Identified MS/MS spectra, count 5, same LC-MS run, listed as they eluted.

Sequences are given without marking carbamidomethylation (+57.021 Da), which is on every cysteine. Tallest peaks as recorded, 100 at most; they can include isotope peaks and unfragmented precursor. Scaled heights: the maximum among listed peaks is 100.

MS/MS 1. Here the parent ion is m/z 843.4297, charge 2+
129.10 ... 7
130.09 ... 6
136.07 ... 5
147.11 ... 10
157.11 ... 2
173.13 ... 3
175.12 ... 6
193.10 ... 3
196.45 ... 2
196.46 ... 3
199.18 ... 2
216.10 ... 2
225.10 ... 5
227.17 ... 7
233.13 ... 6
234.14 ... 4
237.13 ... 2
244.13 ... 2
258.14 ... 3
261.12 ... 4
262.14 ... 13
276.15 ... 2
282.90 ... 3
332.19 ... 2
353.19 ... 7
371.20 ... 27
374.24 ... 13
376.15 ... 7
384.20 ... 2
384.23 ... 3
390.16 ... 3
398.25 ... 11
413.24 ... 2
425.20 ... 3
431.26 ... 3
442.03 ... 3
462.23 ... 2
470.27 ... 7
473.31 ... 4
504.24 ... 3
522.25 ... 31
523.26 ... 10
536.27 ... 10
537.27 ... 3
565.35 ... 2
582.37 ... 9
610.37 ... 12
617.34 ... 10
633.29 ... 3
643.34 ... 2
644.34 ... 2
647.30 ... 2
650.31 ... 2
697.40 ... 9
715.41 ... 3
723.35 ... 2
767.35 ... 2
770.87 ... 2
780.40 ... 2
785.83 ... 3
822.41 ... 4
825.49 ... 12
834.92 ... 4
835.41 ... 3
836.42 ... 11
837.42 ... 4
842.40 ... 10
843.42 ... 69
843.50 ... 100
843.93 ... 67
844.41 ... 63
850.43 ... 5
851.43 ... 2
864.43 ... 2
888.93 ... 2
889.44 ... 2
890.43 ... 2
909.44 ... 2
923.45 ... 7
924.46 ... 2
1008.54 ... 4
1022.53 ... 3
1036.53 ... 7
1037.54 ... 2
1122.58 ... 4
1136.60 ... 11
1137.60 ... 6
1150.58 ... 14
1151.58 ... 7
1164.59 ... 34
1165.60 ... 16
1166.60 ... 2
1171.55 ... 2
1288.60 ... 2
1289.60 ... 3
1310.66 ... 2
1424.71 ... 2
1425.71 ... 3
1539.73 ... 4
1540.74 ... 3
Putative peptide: IQRPPEDSIQPYDK, almost certain
Modifications: none | Molecular formula: C74H116N20O25 | Monoisotopic mass: 1684.8420 Da | From protein: UTP--glucose-1-phosphate uridylyltransferase (UGP2, A0A671TYX6) | Taxon: Sparus aurata
Fragment ions: {"129.10": "y1-H2O", "130.09": "y1-NH3", "136.07": "imm. Y", "147.11": "y1", "244.13": "y2-H2O", "262.14": "y2", "376.15": "internal-PYD", "398.25": "b3", "425.20": "y3", "462.23": "b8++", "504.24": "y4-H2O", "522.25": "y4", "523.26": "y4 13C", "633.29": "y5-NH3", "650.31": "y5", "834.92": "p-NH3++", "835.41": "p-NH3++ 13C", "836.42": "b7", "837.42": "b7 13C", "843.42": "p++", "843.93": "p++ 13C", "850.43": "y7", "851.43": "y7 13C", "923.45": "b8", "924.46": "b8 13C", "1008.54": "a9", "1036.53": "b9", "1037.54": "b9 13C", "1136.60": "a10", "1137.60": "a10 13C", "1164.59": "b10", "1165.60": "b10 13C", "1166.60": "b10 13C2", "1288.60": "y11", "1289.60": "y11 13C", "1424.71": "b12", "1425.71": "b12 13C", "1539.73": "b13", "1540.74": "b13 13C"}

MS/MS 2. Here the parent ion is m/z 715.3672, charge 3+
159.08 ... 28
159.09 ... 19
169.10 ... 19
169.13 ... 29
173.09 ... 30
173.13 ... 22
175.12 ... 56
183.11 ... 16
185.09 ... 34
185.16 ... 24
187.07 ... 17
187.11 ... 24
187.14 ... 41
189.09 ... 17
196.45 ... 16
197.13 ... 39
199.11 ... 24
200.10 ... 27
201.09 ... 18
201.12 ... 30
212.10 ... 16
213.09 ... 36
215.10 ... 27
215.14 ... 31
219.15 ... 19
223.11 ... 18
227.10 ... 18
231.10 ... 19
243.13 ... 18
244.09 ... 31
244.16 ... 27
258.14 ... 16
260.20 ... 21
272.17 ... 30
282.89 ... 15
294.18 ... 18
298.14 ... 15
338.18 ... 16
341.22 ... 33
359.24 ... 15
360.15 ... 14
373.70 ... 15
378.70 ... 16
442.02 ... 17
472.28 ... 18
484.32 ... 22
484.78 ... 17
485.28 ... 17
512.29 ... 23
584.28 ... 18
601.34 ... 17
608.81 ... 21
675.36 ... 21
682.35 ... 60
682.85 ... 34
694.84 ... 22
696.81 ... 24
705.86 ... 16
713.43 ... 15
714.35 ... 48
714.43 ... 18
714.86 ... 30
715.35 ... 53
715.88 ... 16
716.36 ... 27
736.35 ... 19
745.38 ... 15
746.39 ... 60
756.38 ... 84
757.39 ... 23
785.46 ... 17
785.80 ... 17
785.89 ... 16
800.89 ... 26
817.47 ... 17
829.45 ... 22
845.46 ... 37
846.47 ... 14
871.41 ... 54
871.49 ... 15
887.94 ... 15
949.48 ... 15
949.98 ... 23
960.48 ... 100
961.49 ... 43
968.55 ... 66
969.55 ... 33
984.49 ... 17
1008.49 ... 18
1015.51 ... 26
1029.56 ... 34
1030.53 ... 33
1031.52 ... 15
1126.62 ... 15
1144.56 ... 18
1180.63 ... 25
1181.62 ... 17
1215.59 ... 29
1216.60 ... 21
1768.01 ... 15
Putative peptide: RVQQYAVDVTLDPDTAQPK, highly likely
Modifications: none | Molecular formula: C93H150N26O32 | Monoisotopic mass: 2143.0909 Da
Fragment ions: {"244.16": "y2", "338.18": "b5++", "373.70": "b6++", "378.70": "y7++", "512.29": "b4", "675.36": "b5", "746.39": "b6", "756.38": "y7", "757.39": "y7 13C", "800.89": "b14++", "817.47": "a7", "845.46": "b7", "846.47": "b7 13C", "871.41": "y8", "960.48": "b8", "961.49": "b8 13C", "984.49": "y9"}

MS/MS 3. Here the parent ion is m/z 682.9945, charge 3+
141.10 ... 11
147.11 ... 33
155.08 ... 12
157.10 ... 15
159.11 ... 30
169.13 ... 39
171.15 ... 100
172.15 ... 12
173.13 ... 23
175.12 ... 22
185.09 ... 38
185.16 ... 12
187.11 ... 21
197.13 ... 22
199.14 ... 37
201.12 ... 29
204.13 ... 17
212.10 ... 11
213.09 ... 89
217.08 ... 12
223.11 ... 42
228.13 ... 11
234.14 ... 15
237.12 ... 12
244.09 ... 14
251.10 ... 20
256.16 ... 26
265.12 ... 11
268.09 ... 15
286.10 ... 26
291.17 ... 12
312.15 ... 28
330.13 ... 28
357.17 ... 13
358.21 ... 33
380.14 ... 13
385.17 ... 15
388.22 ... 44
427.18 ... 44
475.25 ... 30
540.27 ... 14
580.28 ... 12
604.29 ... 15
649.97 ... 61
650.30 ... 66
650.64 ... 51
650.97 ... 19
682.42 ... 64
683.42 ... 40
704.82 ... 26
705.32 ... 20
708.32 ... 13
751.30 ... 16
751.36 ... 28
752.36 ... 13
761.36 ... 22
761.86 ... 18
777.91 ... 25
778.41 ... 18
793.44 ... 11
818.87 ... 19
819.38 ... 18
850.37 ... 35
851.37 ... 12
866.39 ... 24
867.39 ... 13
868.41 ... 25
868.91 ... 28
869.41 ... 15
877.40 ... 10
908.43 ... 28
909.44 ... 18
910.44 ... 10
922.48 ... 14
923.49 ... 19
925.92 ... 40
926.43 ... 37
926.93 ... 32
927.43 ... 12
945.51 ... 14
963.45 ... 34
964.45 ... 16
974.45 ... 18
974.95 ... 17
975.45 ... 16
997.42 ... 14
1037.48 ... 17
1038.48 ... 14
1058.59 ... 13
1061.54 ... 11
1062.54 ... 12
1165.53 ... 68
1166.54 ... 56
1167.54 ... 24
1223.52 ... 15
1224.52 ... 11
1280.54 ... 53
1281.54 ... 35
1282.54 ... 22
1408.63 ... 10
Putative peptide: VPDVDIKGPEMDFESPSGK, almost certain
Modifications: none | Molecular formula: C89H139N21O32S | Monoisotopic mass: 2045.9616 Da | From protein: AHNAK nucleoprotein (AHNAK, A0A671VWS5) | Taxon: Sparus aurata
Fragment ions: {"147.11": "y1", "169.13": "a2", "187.11": "y2-NH3", "197.13": "b2", "204.13": "y2", "291.17": "y3", "312.15": "b3", "330.13": "internal-DVD", "388.22": "y4", "427.18": "internal-PDVD", "475.25": "y5", "540.27": "internal-PDVDI", "604.29": "y6", "649.97": "y18+++", "650.30": "y18+++ 13C", "650.64": "y18+++ 13C2", "650.97": "y18+++ 13C3", "704.82": "y13++", "705.32": "y13++ 13C", "751.36": "y7", "752.36": "y7 13C", "761.36": "y14++", "761.86": "y14++ 13C", "818.87": "y15++", "819.38": "y15++ 13C", "866.39": "y8", "867.39": "y8 13C", "868.41": "y16++", "868.91": "y16++ 13C", "869.41": "y16++ 13C2", "925.92": "y17++", "926.43": "y17++ 13C", "926.93": "y17++ 13C2", "927.43": "y17++ 13C3", "974.45": "y18++", "974.95": "y18++ 13C", "975.45": "y18++ 13C2", "997.42": "y9", "1223.52": "y11", "1224.52": "y11 13C", "1280.54": "y12", "1281.54": "y12 13C", "1282.54": "y12 13C2", "1408.63": "y13"}

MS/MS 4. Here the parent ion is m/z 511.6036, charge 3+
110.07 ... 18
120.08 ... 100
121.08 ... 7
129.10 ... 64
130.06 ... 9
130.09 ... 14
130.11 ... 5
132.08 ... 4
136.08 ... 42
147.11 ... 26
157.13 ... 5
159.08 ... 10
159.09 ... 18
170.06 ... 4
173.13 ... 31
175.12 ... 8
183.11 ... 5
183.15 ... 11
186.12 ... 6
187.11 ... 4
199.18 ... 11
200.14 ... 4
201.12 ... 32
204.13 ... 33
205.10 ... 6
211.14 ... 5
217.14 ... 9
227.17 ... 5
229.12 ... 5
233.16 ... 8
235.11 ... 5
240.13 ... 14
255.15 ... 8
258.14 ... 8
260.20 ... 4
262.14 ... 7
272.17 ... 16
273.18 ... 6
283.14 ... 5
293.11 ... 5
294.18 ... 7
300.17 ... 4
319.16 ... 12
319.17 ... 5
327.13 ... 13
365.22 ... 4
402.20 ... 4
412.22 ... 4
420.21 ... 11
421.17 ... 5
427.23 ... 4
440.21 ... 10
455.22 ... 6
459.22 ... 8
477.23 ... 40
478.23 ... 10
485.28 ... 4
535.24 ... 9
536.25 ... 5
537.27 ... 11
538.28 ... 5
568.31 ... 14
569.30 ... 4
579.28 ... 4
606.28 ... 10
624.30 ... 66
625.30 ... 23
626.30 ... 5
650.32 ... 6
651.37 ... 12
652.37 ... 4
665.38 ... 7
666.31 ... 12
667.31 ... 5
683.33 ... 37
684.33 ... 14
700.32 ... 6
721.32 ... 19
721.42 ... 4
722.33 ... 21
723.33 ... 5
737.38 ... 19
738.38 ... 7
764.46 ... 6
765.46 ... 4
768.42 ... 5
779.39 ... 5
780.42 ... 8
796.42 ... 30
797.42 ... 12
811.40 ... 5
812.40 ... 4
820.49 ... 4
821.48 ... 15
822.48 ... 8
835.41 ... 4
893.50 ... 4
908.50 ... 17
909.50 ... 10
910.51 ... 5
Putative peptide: DLKPDNILFGTDGK, almost certain
Modifications: none | Molecular formula: C68H109N17O23 | Monoisotopic mass: 1531.7882 Da
Fragment ions: {"120.08": "imm. F", "121.08": "imm. F 13C", "129.10": "y1-H2O", "130.09": "y1-NH3", "130.11": "y1-H2O 13C", "147.11": "y1", "159.08": "internal-GT", "186.12": "y2-H2O", "187.11": "y2-NH3", "199.18": "internal-IL-CO", "201.12": "a2", "204.13": "y2", "205.10": "internal-FG", "227.17": "internal-IL", "229.12": "b2", "319.16": "y3", "327.13": "internal-PDN", "402.20": "y4-H2O", "420.21": "y4", "421.17": "internal-FGTD", "440.21": "internal-PDNI", "455.22": "internal-KPDN", "459.22": "y5-H2O", "477.23": "y5", "478.23": "y5 13C", "606.28": "y6-H2O", "624.30": "y6", "625.30": "y6 13C", "626.30": "y6 13C2", "666.31": "b6-NH3", "667.31": "b6-NH3 13C", "683.33": "b6", "684.33": "b6 13C", "737.38": "y7", "738.38": "y7 13C", "768.42": "a7", "779.39": "b7-NH3", "796.42": "b7", "797.42": "b7 13C"}

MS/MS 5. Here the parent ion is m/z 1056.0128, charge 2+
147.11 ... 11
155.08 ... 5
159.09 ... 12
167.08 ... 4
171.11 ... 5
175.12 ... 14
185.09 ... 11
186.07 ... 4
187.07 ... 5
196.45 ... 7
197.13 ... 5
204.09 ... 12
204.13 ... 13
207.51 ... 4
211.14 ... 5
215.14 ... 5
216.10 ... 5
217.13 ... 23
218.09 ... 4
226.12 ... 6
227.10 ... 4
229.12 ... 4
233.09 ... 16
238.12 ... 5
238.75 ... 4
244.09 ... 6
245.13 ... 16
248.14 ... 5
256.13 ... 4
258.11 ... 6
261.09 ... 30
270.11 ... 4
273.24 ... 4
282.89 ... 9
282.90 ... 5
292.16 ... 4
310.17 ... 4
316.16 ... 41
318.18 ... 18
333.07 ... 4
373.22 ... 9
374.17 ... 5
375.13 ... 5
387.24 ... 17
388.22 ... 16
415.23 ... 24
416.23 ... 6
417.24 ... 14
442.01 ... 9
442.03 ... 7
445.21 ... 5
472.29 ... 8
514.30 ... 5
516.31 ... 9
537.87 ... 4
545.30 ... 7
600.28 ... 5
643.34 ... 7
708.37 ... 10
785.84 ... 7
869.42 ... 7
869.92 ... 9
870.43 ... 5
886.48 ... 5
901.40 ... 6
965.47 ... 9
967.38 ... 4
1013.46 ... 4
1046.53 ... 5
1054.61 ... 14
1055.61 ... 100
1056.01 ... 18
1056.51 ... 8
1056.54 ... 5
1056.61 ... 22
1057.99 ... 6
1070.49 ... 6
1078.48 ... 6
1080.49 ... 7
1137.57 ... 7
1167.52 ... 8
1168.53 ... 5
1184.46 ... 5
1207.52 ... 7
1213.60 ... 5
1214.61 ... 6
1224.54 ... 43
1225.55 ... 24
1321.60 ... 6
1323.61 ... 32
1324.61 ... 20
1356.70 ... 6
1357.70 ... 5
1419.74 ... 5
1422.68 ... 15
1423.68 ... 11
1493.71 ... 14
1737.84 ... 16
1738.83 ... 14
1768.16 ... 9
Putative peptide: EMIPFAVVGSDQEYQVNGK, almost certain
Modifications: none | Molecular formula: C93H143N23O31S | Monoisotopic mass: 2110.0041 Da | From protein: Septin 9b (SEPTIN9, A0A671V9H4) | Taxon: Sparus aurata
Fragment ions: {"147.11": "y1", "204.13": "y2", "233.09": "a2", "261.09": "b2", "316.16": "internal-PFA", "318.18": "y3", "374.17": "b3", "415.23": "internal-PFAV", "416.23": "internal-PFAV 13C", "417.24": "y4", "514.30": "internal-PFAVV", "545.30": "y5", "600.28": "b5-H2O", "708.37": "y6", "869.42": "y16++", "869.92": "y16++ 13C", "870.43": "y16++ 13C2", "965.47": "y8", "1056.01": "p++", "1056.51": "p++ 13C", "1080.49": "y9", "1167.52": "y10", "1207.52": "y11-NH3", "1224.54": "y11", "1225.55": "y11 13C", "1323.61": "y12", "1324.61": "y12 13C", "1422.68": "y13", "1423.68": "y13 13C", "1493.71": "y14", "1737.84": "y16", "1738.83": "y16 13C"}

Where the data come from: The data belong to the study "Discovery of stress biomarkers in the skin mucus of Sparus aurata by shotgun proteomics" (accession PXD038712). Material from Sparus aurata was analysed. Sample conditions: material: skin mucus; treatment: hypoxia. Proteolytic enzyme: trypsin. Tandem mass spectra were obtained on Q Exactive.